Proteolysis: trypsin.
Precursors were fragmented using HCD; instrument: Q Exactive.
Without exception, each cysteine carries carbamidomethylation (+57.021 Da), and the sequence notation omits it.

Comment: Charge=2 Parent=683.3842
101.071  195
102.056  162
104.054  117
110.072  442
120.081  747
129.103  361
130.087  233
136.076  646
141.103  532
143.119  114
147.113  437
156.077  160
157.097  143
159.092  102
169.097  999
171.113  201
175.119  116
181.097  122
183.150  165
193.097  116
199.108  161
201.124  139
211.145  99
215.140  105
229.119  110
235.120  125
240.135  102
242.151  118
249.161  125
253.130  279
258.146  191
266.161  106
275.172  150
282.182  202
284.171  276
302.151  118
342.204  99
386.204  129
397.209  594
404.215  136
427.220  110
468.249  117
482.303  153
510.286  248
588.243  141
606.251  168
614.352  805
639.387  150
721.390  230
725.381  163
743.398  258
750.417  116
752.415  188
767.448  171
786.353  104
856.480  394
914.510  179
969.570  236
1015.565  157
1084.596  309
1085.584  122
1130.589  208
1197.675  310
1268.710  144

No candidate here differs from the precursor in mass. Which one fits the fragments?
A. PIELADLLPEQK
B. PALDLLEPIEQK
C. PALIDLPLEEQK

Candidate B, PALDLLEPIEQK.

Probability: 0.99
Marked peaks:
y_1 +K: 147.113
y_2 +Q: 275.172
y_3 +E: 404.215
y_5 +PI: 614.352
y_6 +E: 743.398
y_7 +L: 856.480
y_8 +L: 969.570
y_9 +D: 1084.596
y_10 +L: 1197.675
y_11 +A: 1268.710
b_2 +PA: 169.097
b_3 +L: 282.182
b_4 +D: 397.209
b_7 +LLE: 752.415
y_1-H2O: 129.103
y_1-NH3: 130.087
y_2-NH3: 258.146
y_3-H2O: 386.204
y_6-H2O: 725.381
a_2: 141.103
internal-PI-CO: 183.150
internal-LD-CO: 201.124
internal-PI: 211.145
internal-LD: 229.119
internal-LDL: 342.204
internal-PIEQ: 468.249
Q immonium: 101.071
E immonium: 102.056